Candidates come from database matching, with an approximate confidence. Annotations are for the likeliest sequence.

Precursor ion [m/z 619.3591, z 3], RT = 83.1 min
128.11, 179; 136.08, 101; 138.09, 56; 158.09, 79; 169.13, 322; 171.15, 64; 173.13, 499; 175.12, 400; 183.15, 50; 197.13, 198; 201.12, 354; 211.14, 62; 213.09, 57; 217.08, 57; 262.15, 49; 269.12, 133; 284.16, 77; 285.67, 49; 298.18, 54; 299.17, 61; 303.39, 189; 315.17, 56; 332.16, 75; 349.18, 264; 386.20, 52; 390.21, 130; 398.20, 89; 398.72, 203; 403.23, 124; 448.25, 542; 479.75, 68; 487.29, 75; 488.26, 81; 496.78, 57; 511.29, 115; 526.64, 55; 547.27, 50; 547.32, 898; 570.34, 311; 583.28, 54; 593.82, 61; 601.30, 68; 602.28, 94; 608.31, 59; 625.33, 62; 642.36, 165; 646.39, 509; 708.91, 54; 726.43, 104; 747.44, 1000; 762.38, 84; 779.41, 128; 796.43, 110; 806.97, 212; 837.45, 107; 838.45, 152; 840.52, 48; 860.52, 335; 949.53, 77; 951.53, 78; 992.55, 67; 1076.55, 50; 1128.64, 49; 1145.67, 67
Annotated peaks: 175.12 is y1 +R, 262.15 is y2 +S, 349.18 is y3 +S, 448.25 is y4 +V, 547.32 is y5 +V, 646.39 is y6 +V, 747.44 is y7 +T, 860.52 is y8 +L, 1145.67 is y10 +NK(+43.01), 201.12 is b2 +VT, 298.18 is b3 +P, 158.09 is y1-17, 332.16 is y3-17, 1128.64 is y10-17, 173.13 is a2, 169.13 is internal PV-28, 197.13 is internal PV, 284.16 is internal PVS, 315.17 is internal SNL, 398.20 is internal PVSN, 511.29 is internal PVSNL, 625.33 is internal PVSNLN
Match: VTPVSNLNK(+43.01)LTVVVSSR (probable, 90%)
Modified residues: carbamylation on K9 | Elemental formula: C80H142N24O26 | Calculated mass: 1855.0527 Da | Share of listed intensity explained: 60% | Backbone bonds with an ion: 11 of 16 | Order not fixed by the main ion series: V1-T2, V4-L7, N8-K9

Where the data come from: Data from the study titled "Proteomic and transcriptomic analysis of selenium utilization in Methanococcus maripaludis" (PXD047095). Species: Methanococcus maripaludis. The study asks which genes and proteins of the methanogenic archaeon Methanococcus maripaludis respond to selenium supply. Five replicate cultures grown with selenite (culture 0) were serially passaged eight times in selenium-free medium (cultures 1 to 8), and the proteome and transcriptome of selenium-adequate and selenium-depleted cells were compared. Selenium sources and putative transporter mutants were further tested with a reporter strain. Conditions of this sample: strain: JJ (DSM 2067); genome: CP026606; material: cells; medium: McSe medium. Proteolysis was carried out with trypsin. Fragmentation was carried out by HCD, with Q Exactive as the instrument.